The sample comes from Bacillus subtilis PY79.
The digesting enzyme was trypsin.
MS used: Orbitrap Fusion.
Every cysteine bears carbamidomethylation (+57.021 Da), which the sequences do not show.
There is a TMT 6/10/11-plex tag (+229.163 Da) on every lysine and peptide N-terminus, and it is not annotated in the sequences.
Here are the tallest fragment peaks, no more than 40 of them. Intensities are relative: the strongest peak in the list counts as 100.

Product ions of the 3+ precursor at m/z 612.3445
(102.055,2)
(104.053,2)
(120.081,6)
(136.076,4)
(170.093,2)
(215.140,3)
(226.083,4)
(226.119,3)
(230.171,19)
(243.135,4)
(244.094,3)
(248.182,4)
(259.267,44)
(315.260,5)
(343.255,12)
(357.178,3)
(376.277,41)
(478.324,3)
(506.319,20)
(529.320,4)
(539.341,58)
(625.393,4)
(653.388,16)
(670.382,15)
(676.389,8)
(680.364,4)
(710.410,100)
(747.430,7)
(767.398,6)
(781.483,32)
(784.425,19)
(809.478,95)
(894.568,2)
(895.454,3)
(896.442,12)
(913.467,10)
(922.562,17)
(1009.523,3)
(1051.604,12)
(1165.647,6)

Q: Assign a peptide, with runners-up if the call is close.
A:
#1 LYFGVIENMYK, almost certain, 99%

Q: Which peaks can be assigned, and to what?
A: y1 +K = 376.277, y2 +Y = 539.341, y3 +M = 670.382, y4 +N = 784.425, y5 +E = 913.467, b1 +L = 343.255, b2 +Y = 506.319, b3 +F = 653.388, b4 +G = 710.410, b5 +V = 809.478, b6 +I = 922.562, b7 +E = 1051.604, b8 +N = 1165.647, y4-NH3 = 767.398, y5-H2O = 895.454, y5-NH3 = 896.442, y6-NH3 = 1009.523, a1 = 315.260, a2 = 478.324, a3 = 625.393, a5 = 781.483, a6 = 894.568, internal-IE-CO = 215.140, internal-EN-H2O = 226.083, internal-IE = 243.135, internal-EN = 244.094, internal-IEN = 357.178, Imm-E = 102.055, Imm-M = 104.053, Imm-F = 120.081, Imm-Y = 136.076, tag ion = 230.171

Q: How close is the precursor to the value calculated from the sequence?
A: Expected m/z 612.3441; deviation +0.7 ppm.

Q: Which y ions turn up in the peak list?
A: y1, y2, y3, y4 and y5.

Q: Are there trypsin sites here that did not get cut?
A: No, none.

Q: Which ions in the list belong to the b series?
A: b1, b2, b3, b4, b5, b6, b7 and b8.